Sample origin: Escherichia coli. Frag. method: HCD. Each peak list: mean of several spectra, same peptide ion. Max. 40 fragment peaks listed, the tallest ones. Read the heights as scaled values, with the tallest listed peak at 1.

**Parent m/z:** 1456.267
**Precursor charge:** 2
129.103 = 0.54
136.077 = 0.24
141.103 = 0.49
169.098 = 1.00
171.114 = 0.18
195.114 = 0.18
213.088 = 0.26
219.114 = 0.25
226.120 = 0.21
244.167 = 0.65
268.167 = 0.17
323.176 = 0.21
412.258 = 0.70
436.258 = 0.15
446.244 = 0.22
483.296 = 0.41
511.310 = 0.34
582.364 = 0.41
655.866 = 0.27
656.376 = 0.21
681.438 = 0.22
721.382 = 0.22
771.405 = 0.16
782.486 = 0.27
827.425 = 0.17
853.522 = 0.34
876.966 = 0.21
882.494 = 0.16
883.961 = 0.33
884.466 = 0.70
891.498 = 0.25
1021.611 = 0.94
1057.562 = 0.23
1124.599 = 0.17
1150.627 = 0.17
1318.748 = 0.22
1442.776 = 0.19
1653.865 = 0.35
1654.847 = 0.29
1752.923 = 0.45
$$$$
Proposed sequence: PALATFAM[+15.9949]PDVPPAPTPAEPAATVVAPAPK (fairly high, 90%)
Modifications: oxidation on M8
Intensity explained: 59%
Bond coverage: 11 of 29
Order not shown by the fragments: P1-A2, L3-V11, P12-T16, P17-E19, P20-A21, P27-A28, P29-K30
Peak labels: [(129.103, "y1-H2O"), (141.103, "a2"), (169.098, "b2"), (171.114, "int. VA"), (195.114, "int. PP"), (213.088, "int. PD"), (219.114, "int. FA"), (244.167, "y2"), (268.167, "int. VAP"), (412.258, "y4"), (436.258, "b5-H2O"), (483.296, "y5"), (582.364, "y6"), (681.438, "y7"), (782.486, "y8"), (853.522, "y9"), (882.494, "y19-H2O 2+"), (891.498, "y19 2+"), (1021.611, "y11"), (1318.748, "y14")]